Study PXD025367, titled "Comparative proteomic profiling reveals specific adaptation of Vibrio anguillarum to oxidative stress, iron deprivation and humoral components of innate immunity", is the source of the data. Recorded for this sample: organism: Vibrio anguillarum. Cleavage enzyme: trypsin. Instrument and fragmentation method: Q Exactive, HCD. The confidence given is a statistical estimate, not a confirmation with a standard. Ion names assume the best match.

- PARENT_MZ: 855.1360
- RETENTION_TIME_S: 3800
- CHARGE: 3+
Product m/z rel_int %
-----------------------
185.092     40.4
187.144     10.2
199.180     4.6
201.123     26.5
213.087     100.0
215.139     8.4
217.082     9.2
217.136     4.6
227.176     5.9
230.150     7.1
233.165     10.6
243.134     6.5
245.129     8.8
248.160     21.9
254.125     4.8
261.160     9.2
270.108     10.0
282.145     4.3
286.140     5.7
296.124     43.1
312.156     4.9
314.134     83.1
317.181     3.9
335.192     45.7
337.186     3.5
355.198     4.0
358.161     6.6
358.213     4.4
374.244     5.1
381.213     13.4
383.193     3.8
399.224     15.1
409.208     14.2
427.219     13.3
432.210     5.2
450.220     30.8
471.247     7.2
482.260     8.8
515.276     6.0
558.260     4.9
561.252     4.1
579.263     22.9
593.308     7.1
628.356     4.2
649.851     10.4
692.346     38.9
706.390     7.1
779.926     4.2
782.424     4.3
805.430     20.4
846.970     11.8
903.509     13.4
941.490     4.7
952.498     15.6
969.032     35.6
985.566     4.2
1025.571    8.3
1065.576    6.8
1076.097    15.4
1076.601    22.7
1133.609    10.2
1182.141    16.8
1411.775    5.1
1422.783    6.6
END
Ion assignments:
  248.160 y2 +TK
  335.192 y3 +S
  450.220 y4 +D
  579.263 y5 +E
  692.346 y6 +L
  805.430 y7 +I
  952.498 y8 +F
  1065.576 y9 +L
  1422.783 y12 +PFL
  846.970 y14++ +NR
  903.509 y15++ +L
  969.032 y16++ +M
  1025.571 y17++ +I
  1076.097 y18++ +T
  1133.609 y19++ +D
  1182.141 y20++ +P
  201.123 b2 +SL
  230.150 y2-H2O
  317.181 y3-H2O
  432.210 y4-H2O
  561.252 y5-H2O
  296.124 PDT-H2O internal
  314.134 PDT internal
  358.161 LED internal
  358.213 IML internal
  374.244 FLL internal
  427.219 LPDT internal
  471.247 ILED internal
  515.276 MLNR internal
  558.260 PDTIM internal
  1076.601 y18++ 13C
First choice: SLPDTIMLNRPFLLFILEDSTK, 99%
PTMs: none; Formula: C118H191N27O34S; Error: +3.7 ppm; Backbone bonds with an ion: 16 of 21; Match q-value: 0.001; Precursor neutral mass: 2562.386 Da